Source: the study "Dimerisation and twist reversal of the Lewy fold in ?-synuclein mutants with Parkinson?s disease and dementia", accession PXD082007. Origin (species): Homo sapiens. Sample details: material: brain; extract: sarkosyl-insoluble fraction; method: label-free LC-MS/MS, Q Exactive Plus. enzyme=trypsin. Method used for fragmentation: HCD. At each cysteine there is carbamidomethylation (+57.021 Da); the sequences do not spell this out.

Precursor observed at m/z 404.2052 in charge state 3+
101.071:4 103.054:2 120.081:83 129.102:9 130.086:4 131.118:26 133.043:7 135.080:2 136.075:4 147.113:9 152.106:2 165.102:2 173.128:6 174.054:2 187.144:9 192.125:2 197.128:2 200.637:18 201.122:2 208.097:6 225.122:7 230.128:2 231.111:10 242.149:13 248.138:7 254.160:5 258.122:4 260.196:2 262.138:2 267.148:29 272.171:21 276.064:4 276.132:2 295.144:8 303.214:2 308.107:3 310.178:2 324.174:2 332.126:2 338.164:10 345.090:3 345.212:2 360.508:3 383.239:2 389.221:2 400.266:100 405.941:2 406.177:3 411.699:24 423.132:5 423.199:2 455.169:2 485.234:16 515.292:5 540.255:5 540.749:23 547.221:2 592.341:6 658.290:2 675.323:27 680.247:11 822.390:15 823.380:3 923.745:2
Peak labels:
mz,ion
147.113,y1
303.214,y2
400.266,y3
200.637,y3^2
515.292,y4
675.323,y5
338.164,y5^2
822.390,y6
411.699,y6^2
485.234,y7^2
242.149,b2
389.221,b3
129.102,y1-H2O
130.086,y1-NH3
383.239,y3-NH3
192.125,y3-NH3^2
540.255,y8-H2O^2
540.749,y8-NH3^2
225.122,b2-NH3
248.138,internal-QF-CO
254.160,internal-PR
267.148,internal-FF-CO
276.064,internal-CD
276.132,internal-QF
295.144,internal-FF
308.107,internal-FC
423.132,internal-FCD
423.199,internal-QFF
101.071,Imm-Q
120.081,Imm-F
133.043,Imm-C(cam)
Peptide candidates:
#1 LQFFCDPRK (99%)
PTMs: only the fixed ones
Molecular formula: C55H83N15O14S
Calculated mass: 1209.5965 Da
Mass error: -2.2 ppm
Backbone bonds with an ion: 7 of 8
Protein: Acylglycerol kinase, mitochondrial (AGK, Q53H12)
Taxon: Homo sapiens
Neutral mass: 1209.594 Da
Residues the ladder does not order: L1-Q2